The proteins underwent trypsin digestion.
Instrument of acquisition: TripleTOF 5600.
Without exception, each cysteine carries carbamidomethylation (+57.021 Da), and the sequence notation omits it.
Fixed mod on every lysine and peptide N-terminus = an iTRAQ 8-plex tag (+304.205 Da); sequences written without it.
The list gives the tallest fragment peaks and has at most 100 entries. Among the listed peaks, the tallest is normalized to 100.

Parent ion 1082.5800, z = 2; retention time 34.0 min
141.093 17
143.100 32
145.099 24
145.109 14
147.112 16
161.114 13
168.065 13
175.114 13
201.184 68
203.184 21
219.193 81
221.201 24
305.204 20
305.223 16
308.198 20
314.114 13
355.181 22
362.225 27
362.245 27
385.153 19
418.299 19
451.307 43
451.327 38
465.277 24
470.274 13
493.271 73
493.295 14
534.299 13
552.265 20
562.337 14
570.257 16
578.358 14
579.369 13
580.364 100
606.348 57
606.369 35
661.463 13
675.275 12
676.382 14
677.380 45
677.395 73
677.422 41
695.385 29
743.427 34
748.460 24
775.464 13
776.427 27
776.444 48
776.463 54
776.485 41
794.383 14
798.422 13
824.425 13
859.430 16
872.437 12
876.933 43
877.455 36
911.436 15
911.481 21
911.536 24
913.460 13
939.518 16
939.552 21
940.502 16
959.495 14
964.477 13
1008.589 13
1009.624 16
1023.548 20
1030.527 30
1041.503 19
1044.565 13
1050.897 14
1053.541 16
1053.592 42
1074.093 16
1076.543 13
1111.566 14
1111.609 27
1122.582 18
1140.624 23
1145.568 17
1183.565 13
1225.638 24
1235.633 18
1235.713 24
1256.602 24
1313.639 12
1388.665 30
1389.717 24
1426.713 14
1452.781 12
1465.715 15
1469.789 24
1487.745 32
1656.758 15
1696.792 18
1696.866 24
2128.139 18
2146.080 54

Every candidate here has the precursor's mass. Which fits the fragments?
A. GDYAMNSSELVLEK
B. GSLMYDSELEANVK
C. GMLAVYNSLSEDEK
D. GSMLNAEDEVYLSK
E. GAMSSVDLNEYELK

Option: C; peptide: GMLAVYNSLSEDEK. b and y ions matched: 1 for A, 0 for B, 14 for C, 0 for D and 0 for E.

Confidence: high, 99%
Explained peaks:
465.277 → a2
493.271 → b2
578.358 → a3
580.364 → y2
606.369 → b3
677.380 → y3-H2O
677.395 → b4
695.385 → y3
776.463 → b5
824.425 → y4
911.536 → a6
939.518 → b6
1111.566 → y7
1122.582 → b8-H2O
1140.624 → b8
1225.638 → y8
1388.665 → y9
1469.789 → b11
1487.745 → y10
1696.792 → b13-NH3